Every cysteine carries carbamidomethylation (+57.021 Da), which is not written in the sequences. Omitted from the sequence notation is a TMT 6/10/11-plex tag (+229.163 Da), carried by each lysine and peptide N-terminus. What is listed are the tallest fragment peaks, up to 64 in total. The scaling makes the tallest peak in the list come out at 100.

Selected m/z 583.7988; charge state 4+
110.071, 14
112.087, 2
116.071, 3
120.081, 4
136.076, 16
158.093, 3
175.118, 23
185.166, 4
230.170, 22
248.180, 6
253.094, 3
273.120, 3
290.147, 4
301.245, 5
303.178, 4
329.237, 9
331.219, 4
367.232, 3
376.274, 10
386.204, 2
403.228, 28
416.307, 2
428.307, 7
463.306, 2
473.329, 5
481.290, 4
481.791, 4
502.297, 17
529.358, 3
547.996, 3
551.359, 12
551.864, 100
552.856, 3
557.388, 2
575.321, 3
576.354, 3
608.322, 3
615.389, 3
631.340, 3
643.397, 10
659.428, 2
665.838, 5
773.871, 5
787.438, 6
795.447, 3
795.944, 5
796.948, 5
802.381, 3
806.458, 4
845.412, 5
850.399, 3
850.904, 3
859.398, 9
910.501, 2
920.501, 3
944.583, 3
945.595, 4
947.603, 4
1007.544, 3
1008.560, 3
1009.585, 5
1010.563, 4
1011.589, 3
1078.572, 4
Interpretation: VVTNYNSAHDTN[+0.9840]GNLVIDR
Confidence in the match: favoured
Also possible: VVTNYNSAHDTNGN[+0.9840]LVIDR (outside chance)
Precursor neutral mass: 2331.166 Da
Peak assignments (top candidate):
110.071, 14 "imm H"
112.087, 2 "imm R-NH3"
116.071, 3 "unassigned"
120.081, 4 "unassigned"
136.076, 16 "imm Y"
158.093, 3 "y(1)-NH3"
175.118, 23 "y(1)"
185.166, 4 "unassigned"
230.170, 22 "cleaved tag"
248.180, 6 "unassigned"
253.094, 3 "HD internal"
273.120, 3 "y(2)-NH3"
290.147, 4 "y(2)"
301.245, 5 "a(1)"
303.178, 4 "unassigned"
329.237, 9 "b(1)"
331.219, 4 "unassigned"
367.232, 3 "unassigned"
376.274, 10 "unassigned"
386.204, 2 "y(3)-NH3"
403.228, 28 "y(3)"
416.307, 2 "unassigned"
428.307, 7 "b(2)"
463.306, 2 "unassigned"
473.329, 5 "unassigned"
481.290, 4 "unassigned"
481.791, 4 "unassigned"
502.297, 17 "y(4)"
529.358, 3 "b(3)"
547.996, 3 "unassigned"
551.359, 12 "unassigned"
551.864, 100 "unassigned"
552.856, 3 "unassigned"
557.388, 2 "unassigned"
575.321, 3 "unassigned"
576.354, 3 "unassigned"
608.322, 3 "b(9)++"
615.389, 3 "y(5)"
631.340, 3 "unassigned"
643.397, 10 "b(4)"
659.428, 2 "unassigned"
665.838, 5 "b(10)++"
773.871, 5 "b(12)++"
787.438, 6 "unassigned"
795.447, 3 "unassigned"
795.944, 5 "unassigned"
796.948, 5 "unassigned"
802.381, 3 "b(13)++"
806.458, 4 "b(5)"
845.412, 5 "y(15)++"
850.399, 3 "b(14)-H2O++"
850.904, 3 "b(14)-NH3++"
859.398, 9 "b(14)++"
910.501, 2 "unassigned"
920.501, 3 "b(6)"
944.583, 3 "unassigned"
945.595, 4 "unassigned"
947.603, 4 "unassigned"
1007.544, 3 "b(7)"
1008.560, 3 "unassigned"
1009.585, 5 "unassigned"
1010.563, 4 "unassigned"
1011.589, 3 "unassigned"
1078.572, 4 "b(8)"

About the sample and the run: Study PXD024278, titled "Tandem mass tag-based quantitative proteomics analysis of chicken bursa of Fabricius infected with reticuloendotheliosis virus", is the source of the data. In terms of species, the sample is from Gallus gallus. Sample details: strain: specific-pathogen-free chicken; material: bursa of Fabricius; fraction: 5. Protease used: trypsin. Fragmentation: HCD; instrument: Q Exactive Plus.